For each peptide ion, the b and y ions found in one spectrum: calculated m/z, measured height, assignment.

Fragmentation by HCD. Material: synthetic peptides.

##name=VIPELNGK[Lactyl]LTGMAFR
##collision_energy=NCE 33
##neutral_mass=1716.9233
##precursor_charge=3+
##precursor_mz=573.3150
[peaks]
(682.334) 100 = y6
(581.286) 80 = y5
(795.418) 55 = y7
(175.119) 28 = y1
(213.160) 27 = b2
(1166.599) 24 = y10
(393.224) 23 = y3
(1279.683) 19 = y11
(524.265) 19 = y4
(1052.556) 18 = y9
(753.393) 13 = y13(2+)
(322.187) 11 = y2
(995.534) 9 = y8
(1408.725) 7 = y12
(341.671) 6 = y6(2+)

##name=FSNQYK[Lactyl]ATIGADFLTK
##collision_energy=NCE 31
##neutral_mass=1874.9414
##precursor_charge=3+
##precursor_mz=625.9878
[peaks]
(751.398) 100 = y7
(147.113) 71 = y1
(640.273) 37 = b5
(864.483) 35 = y8
(235.108) 28 = b2
(477.209) 24 = b4
(508.313) 23 = y4
(764.406) 20 = y13(2+)
(248.160) 19 = y2
(623.340) 17 = y5
(420.698) 14 = b6(2+)
(694.377) 9 = y6
(361.245) 9 = y3
(432.745) 8 = y8(2+)
(1036.567) 6 = y10
(1012.473) 5 = b8
(700.377) 5 = y12(2+)
(349.151) 2 = b3
(758.359) 2 = b13(2+)
(483.269) 2 = y9(2+)
(911.426) 2 = b7
(506.740) 1 = b8(2+)
(1182.579) 1 = b10
(618.845) 1 = y11(2+)

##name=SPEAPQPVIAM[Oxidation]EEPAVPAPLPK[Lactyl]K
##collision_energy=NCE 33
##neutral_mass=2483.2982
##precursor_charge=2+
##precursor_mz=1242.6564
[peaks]
(444.282) 100 = y3
(822.508) 62 = y7
(385.172) 29 = b4
(654.419) 28 = y5
(1089.667) 27 = y10
(314.135) 22 = b3
(347.229) 16 = y2
(610.283) 14 = b6
(185.092) 13 = b2
(921.577) 8 = y8
(147.113) 8 = y1

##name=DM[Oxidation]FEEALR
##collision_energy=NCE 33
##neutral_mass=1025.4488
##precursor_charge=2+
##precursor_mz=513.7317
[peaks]
(764.394) 100 = y6
(617.325) 44 = y5
(175.119) 38 = y1
(488.283) 35 = y4
(263.070) 31 = b2
(359.240) 16 = y3
(288.203) 14 = y2
(410.138) 5 = b3

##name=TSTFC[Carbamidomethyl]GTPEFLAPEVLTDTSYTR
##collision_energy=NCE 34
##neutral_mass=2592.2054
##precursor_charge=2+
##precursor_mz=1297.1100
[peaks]
(1281.632) 100 = y11
(627.310) 52 = y5
(1352.669) 50 = y12
(1838.917) 35 = y16
(1465.753) 31 = y13
(175.119) 23 = y1
(956.468) 20 = y8
(1055.537) 17 = y9
(526.262) 11 = y4
(843.384) 11 = y7
(276.167) 10 = y2
(742.337) 9 = y6